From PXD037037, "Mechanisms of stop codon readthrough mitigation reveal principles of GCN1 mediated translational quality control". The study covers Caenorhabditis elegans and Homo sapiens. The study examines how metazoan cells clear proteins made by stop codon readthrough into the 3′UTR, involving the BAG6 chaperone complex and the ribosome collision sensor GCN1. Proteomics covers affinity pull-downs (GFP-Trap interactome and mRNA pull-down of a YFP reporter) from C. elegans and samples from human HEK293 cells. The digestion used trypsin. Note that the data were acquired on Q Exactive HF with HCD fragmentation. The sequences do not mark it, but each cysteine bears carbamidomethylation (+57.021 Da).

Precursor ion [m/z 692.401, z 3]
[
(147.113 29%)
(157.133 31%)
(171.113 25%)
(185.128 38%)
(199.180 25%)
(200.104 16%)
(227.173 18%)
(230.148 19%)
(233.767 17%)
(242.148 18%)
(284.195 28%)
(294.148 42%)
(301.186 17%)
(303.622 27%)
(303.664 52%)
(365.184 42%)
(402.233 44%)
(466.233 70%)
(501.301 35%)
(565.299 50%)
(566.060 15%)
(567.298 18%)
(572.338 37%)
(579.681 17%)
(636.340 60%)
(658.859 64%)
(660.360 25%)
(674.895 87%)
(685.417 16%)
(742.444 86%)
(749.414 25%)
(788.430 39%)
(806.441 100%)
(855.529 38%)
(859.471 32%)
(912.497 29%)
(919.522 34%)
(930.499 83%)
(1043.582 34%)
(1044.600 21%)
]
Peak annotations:
y1 +K: 147.113
y2 +M[Oxidation]: 294.148
y3 +A: 365.184
y4 +T: 466.233
y5 +V: 565.299
y6 +A: 636.340
y7 +L: 749.414
y8 +G: 806.441
y9 +L: 919.522
b2 +IA: 185.128
b8: 788.430
b9 +A: 859.471
b10 +A: 930.499
b11 +I: 1043.582
y2-CH4SO: 230.148
y3-CH4SO: 301.186
y4-CH4SO: 402.233
y5-CH4SO: 501.301
y6-CH4SO: 572.338
y8-CH4SO: 742.444
y9-CH4SO: 855.529
y14-NH3++: 685.417
b10-H2O: 912.497
a2: 157.133
internal VA: 171.113
internal IL-CO: 199.180
internal AQ: 200.104
internal IL: 227.173
internal VAA: 242.148
internal LLG: 284.195
Rank 1: IAAQGFTVAAILLGLAVTAM[Oxidation]K
Posterior probability: 0.99
Also possible: none found
Mods: oxidation on M20 | Elemental formula: C95H163N23O26S | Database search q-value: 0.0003 | Protein: HIG1 domain family member 2A, mitochondrial (HIGD2A, Q9BW72) | Species: Homo sapiens | Neutral mass: 2074.181 Da